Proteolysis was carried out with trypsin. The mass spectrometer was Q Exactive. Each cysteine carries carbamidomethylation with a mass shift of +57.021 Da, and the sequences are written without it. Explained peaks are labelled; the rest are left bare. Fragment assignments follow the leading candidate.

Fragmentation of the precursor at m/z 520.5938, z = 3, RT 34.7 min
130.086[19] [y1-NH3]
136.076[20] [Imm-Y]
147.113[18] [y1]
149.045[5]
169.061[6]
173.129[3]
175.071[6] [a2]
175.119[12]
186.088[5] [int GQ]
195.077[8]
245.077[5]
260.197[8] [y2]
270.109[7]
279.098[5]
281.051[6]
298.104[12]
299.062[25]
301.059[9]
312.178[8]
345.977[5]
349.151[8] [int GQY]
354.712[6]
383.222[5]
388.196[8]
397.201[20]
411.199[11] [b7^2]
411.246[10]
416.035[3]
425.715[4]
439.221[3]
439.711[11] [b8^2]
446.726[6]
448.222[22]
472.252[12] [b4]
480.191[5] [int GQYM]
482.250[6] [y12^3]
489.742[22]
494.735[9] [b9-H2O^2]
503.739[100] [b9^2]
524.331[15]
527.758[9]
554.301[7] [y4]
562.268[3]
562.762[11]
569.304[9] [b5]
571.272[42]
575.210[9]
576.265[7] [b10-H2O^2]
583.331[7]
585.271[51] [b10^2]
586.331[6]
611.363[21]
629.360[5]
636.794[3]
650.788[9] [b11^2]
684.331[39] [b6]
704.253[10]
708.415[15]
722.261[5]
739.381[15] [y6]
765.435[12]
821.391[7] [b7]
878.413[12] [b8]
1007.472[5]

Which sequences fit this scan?
DSLRPDHGQYMIK [99%]